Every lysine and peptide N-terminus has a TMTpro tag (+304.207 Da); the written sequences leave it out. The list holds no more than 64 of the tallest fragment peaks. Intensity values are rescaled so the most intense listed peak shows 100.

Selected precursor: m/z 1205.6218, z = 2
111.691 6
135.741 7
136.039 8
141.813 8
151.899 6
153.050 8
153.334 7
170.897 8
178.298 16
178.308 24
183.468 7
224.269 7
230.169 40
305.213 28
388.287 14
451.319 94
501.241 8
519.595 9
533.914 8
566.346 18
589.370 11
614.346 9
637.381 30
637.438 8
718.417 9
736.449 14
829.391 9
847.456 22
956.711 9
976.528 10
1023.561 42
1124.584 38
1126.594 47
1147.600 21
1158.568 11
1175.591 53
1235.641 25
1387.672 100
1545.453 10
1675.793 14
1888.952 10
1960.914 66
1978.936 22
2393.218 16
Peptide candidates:
* QREEQAEPDGTEVADK (confidence 99%)
PTMs: only the fixed ones; Formula: C88[13C]14H166N24[15N]4O38; Calculated monoisotopic mass: 2409.2269 Da; Stretches of unproven order: Q1-R2, Q5-E7, P8-D9, G10-E12
Peak annotations: 305.213 (intact tag), 451.319 (y1), 566.346 (y2), 589.370 (b2), 637.381 (y3), 718.417 (b3), 736.449 (y4), 847.456 (b4), 1023.561 (y7), 1147.600 (a7), 1158.568 (b7-NH3), 1175.591 (b7), 1235.641 (y9), 1387.672 (b9), 1675.793 (y13-NH3)

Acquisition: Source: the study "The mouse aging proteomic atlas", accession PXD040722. Taxon: Mus musculus. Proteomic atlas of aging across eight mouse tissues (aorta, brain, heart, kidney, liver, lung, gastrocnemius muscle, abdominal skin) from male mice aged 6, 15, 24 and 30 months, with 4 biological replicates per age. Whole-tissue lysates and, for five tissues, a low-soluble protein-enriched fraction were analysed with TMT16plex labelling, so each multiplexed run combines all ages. Sample conditions: strain: C57BL/6J; genotype: wild type; mixed in run: ages 6, 15, 24 and 30 months. Proteins were digested with trypsin. Instrument = Orbitrap Fusion Lumos.